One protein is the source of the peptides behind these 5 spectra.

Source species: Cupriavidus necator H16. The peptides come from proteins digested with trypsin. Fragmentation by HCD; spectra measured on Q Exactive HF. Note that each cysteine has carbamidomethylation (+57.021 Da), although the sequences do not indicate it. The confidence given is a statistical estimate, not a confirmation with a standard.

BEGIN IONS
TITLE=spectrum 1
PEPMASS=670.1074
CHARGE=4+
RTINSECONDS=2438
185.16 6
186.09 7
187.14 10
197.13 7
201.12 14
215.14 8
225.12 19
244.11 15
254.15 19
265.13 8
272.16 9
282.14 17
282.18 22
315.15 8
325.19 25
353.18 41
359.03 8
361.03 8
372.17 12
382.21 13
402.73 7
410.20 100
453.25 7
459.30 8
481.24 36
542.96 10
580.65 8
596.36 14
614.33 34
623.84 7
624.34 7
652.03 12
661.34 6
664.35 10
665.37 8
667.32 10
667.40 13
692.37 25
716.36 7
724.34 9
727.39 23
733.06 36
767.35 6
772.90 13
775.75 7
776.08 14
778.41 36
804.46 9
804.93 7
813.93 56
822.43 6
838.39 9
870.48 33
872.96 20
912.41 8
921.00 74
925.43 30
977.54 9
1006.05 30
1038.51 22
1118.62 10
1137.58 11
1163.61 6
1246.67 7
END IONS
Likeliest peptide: (-17.03)-QLGAGAWGITLATAHQTAAAHAHGVKR, 99%
Interpreted peaks: 459.30 is y4, 596.36 is y5, 667.40 is y6, 804.46 is y7, 402.73 is y7(2+), 1118.62 is y11, 1246.67 is y12, 623.84 is y12(2+), 692.37 is y13(2+), 778.41 is y15(2+), 813.93 is y16(2+), 542.96 is y16(3+), 870.48 is y17(2+), 580.65 is y17(3+), 921.00 is y18(2+), 614.33 is y18(3+), 977.54 is y19(2+), 652.03 is y19(3+), 1006.05 is y20(2+), 733.06 is y21(3+), 775.75 is y23(3+), 225.12 is b2, 282.14 is b3, 353.18 is b4, 410.20 is b5, 481.24 is b6, 667.32 is b7, 724.34 is b8, 804.93 is y16-18(2+), 197.13 is a2, 254.15 is a3, 325.19 is a4, 382.21 is a5, 453.25 is a6, 186.09 is int GAG, 187.14 is int IT-28, 215.14 is int IT, 244.11 is int WG, 272.16 is int GIT, 315.15 is int GAW, 372.17 is int GAWG, 624.34 is y12(2+) 13C, 776.08 is y23(3+) 13C

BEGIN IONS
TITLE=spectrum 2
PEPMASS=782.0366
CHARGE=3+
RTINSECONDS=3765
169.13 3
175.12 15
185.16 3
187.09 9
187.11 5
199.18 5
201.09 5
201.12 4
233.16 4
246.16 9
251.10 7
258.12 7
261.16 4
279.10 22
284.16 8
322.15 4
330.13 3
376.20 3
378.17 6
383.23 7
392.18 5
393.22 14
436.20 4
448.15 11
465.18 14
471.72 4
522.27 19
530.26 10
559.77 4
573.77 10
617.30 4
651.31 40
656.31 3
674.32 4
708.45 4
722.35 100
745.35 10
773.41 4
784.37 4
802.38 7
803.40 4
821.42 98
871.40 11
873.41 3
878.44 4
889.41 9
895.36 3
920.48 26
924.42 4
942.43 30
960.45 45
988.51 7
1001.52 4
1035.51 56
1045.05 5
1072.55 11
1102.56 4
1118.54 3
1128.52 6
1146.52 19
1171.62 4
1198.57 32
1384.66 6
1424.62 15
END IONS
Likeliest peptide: SPVVM(+15.99)SGAGSAWYDVVAEEFAR, 98%
Interpreted peaks: 175.12 is y1, 246.16 is y2, 393.22 is y3, 522.27 is y4, 651.31 is y5, 722.35 is y6, 821.42 is y7, 920.48 is y8, 1035.51 is y9, 1198.57 is y10, 1384.66 is y11, 284.16 is b3, 383.23 is b4, 530.26 is b5, 617.30 is b6, 674.32 is b7, 745.35 is b8, 802.38 is b9, 889.41 is b10, 960.45 is b11, 1146.52 is b12, 1424.62 is b14, 376.20 is y3-17, 656.31 is b7-18, 784.37 is b9-18, 871.40 is b10-18, 942.43 is b11-18, 1128.52 is b12-18, 1118.54 is a12, 201.09 is int AE, 251.10 is int YD-28, 258.12 is int AW, 279.10 is int YD, 330.13 is int AEE, 378.17 is int YDV, 465.18 is int WYD

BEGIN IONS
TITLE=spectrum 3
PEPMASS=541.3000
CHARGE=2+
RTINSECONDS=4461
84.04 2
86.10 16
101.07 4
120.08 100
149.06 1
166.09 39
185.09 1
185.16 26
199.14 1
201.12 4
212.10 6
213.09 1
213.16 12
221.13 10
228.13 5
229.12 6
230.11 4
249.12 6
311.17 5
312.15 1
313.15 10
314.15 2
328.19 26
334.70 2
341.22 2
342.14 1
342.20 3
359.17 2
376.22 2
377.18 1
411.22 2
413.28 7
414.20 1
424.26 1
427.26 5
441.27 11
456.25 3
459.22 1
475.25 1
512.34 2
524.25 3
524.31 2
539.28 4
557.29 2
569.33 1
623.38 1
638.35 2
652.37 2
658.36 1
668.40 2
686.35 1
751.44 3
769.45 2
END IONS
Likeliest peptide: VIDIVQTFF, 99%
Interpreted peaks: 166.09 is y1, 313.15 is y2, 414.20 is y3, 213.16 is b2, 328.19 is b3, 441.27 is b4, 668.40 is b6, 769.45 is b7, 524.25 is y4-18, 751.44 is b7-18, 185.16 is a2, 413.28 is a4, 201.12 is int ID-28, 212.10 is int QT-18, 221.13 is int TF-28, 228.13 is int VQ, 229.12 is int ID, 230.11 is int QT, 249.12 is int TF, 341.22 is int IVQ, 342.20 is int IDI, 359.17 is int QTF-18, 377.18 is int QTF, 456.25 is int DIVQ, 84.04 is Imm-Q-17, 86.10 is Imm-L/I, 101.07 is Imm-Q, 120.08 is Imm-F

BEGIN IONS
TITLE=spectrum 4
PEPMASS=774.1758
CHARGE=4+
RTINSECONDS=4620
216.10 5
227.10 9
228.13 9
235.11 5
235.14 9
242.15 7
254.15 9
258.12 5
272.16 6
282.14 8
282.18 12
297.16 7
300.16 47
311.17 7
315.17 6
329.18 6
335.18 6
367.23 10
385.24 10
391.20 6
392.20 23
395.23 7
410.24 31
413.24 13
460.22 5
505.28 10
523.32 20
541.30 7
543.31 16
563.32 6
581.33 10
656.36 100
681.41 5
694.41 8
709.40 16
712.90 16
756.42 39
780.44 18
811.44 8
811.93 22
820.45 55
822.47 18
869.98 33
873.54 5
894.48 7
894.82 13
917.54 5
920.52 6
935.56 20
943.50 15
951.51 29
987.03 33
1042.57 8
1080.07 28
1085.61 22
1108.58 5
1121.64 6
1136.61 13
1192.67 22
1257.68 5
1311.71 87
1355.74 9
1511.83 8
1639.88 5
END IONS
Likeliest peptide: EGLLPALQLWAYVQSIPEPDRVIIGMGK, 99%
Interpreted peaks: 335.18 is y3, 392.20 is y4, 505.28 is y5, 873.54 is y8, 1085.61 is y10, 543.31 is y10(2+), 1311.71 is y12, 656.36 is y12(2+), 712.90 is y13(2+), 1511.83 is y14, 756.42 is y14(2+), 1639.88 is y15, 820.45 is y15(2+), 869.98 is y16(2+), 951.51 is y17(2+), 987.03 is y18(2+), 1080.07 is y19(2+), 1136.61 is y20(2+), 894.48 is y24(3+), 300.16 is b3, 413.24 is b4, 581.33 is b6, 694.41 is b7, 822.47 is b8, 935.56 is b9, 1121.64 is b10, 1192.67 is b11, 1355.74 is b12, 811.44 is y15-18(2+), 811.93 is y15-17(2+), 282.14 is b3-18, 395.23 is b4-18, 563.32 is b6-18, 917.54 is b9-18, 272.16 is a3, 385.24 is a4, 216.10 is int QS, 227.10 is int PE, 228.13 is int VQ, 235.11 is int AY, 242.15 is int LQ, 258.12 is int WA, 282.18 is int LPA, 297.16 is int VQS-18, 311.17 is int QSI-18, 315.17 is int VQS, 329.18 is int QSI, 391.20 is int YVQ, 410.24 is int PALQ, 523.32 is int PALQL, 709.40 is int PALQLW, 894.82 is y24(3+) 13C

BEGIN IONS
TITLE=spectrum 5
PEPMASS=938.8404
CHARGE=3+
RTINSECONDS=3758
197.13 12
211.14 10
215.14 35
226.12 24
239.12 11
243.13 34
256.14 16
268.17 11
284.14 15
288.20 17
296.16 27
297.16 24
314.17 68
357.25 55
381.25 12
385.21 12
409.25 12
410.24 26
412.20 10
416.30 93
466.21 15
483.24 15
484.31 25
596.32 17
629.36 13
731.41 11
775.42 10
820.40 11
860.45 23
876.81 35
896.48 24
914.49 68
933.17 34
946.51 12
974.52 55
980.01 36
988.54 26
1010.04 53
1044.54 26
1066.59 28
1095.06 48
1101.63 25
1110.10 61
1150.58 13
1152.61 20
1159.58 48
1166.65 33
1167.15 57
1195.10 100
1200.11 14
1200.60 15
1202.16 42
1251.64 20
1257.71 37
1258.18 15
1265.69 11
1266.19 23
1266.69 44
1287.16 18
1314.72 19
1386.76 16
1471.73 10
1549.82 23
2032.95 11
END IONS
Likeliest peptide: WPQALSLAGVEIYEGVLKEEADIRK, 99%
Interpreted peaks: 416.30 is y3, 731.41 is y6, 860.45 is y7, 988.54 is y8, 1101.63 is y9, 1257.71 is y11, 629.36 is y11(2+), 1386.76 is y12, 1549.82 is y13, 775.42 is y13(2+), 896.48 is y15(2+), 974.52 is y17(2+), 1010.04 is y18(2+), 1066.59 is y19(2+), 1110.10 is y20(2+), 1166.65 is y21(2+), 1202.16 is y22(2+), 1266.19 is y23(2+), 1314.72 is y24(2+), 876.81 is y24(3+), 284.14 is b2, 412.20 is b3, 483.24 is b4, 596.32 is b5, 1152.61 is b11, 1265.69 is b12, 1200.11 is b22(2+), 466.21 is b4-17, 256.14 is a2, 933.17 is parent-17(3+), 215.14 is int EI-28, 226.12 is int PQ, 243.13 is int EI, 297.16 is int PQA, 410.24 is int PQAL, 1167.15 is y21(2+) 13C, 1266.69 is y23(2+) 13C

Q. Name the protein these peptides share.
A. Amino acid aldolase or racemase (H16_B1211, Q0K1X3).

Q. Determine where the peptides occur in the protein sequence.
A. QLGAGAWGITLATAHQTAAAHAHGVKR (88-114), WPQALSLAGVEIYEGVLKEEADIRK (196-220), SPVVMSGAGSAWYDVVAEEFAR (241-262), EGLLPALQLWAYVQSIPEPDRVIIGMGK (305-332), VIDIVQTFF (414-422).

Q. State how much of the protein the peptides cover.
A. The protein has 422 residues and they cover 111 of them (26%).